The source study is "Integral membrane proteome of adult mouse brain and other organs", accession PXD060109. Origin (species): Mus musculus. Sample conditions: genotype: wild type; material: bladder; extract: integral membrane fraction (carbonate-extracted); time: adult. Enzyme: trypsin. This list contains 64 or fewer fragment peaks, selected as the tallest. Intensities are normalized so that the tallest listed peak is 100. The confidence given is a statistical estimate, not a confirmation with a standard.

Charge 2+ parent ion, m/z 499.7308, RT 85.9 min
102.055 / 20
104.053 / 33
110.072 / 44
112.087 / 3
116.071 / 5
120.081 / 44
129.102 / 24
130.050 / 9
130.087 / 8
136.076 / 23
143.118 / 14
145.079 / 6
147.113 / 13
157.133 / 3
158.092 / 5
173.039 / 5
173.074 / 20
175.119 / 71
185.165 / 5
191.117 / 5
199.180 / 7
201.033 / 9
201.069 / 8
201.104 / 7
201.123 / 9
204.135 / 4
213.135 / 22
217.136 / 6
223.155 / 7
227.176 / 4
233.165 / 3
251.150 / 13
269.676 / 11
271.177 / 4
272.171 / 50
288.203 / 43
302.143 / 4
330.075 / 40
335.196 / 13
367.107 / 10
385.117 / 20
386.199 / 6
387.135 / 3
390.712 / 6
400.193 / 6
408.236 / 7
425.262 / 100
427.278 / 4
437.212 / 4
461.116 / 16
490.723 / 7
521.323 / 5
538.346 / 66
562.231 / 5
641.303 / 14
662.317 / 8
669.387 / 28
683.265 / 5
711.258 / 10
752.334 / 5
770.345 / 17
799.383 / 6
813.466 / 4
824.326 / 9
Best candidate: C(+39.99)GEMLHIR - 0.75
Neutral mass: 997.447 Da
Ion assignments: 425.262 -> y3, 175.119 -> y1, 538.346 -> y4, 110.072 -> imm(H), 288.203 -> y2, 330.075 -> b3, 104.053 -> imm(M), 669.387 -> y5, 102.055 -> imm(E), 461.116 -> b4, 251.150 -> int LH, 335.196 -> y5(2+), 269.676 -> y4(2+), 711.258 -> b6, 201.033 -> b2, 408.236 -> y3-17, 223.155 -> int LH-28, 490.723 -> precursor-18(2+), 390.712 -> y6-18(2+), 158.092 -> y1-17, 173.039 -> a2, 683.265 -> a6, 521.323 -> y4-17, 271.177 -> y2-17, 112.087 -> imm(R-17)